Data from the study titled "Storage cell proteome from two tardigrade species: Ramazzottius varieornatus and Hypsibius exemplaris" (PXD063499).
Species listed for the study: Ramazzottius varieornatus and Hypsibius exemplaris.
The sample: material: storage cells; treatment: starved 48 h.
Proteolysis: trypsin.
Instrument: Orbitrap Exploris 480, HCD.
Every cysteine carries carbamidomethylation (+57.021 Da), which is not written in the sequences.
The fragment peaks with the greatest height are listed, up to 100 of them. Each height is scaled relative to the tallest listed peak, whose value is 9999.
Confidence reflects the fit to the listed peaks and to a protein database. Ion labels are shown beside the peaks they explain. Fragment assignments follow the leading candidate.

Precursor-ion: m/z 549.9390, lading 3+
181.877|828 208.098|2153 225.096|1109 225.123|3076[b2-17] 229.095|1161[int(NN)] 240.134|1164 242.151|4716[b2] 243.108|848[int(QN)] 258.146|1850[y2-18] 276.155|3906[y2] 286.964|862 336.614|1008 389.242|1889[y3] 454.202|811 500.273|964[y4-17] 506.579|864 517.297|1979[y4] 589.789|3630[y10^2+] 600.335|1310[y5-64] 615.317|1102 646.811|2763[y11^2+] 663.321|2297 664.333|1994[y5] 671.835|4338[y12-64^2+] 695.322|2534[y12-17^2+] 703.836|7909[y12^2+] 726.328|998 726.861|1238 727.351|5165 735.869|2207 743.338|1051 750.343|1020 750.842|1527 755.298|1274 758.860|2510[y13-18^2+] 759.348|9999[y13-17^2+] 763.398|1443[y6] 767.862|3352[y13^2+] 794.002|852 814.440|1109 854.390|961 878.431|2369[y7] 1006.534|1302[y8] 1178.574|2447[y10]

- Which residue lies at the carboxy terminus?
  Lysine, symbol K.

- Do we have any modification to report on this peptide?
  Yes, modified as follows: oxidation on M10.

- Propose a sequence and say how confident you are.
  IQNNGDKDVM(+15.99)QIEK
Probability: 0.99
Close rivals: -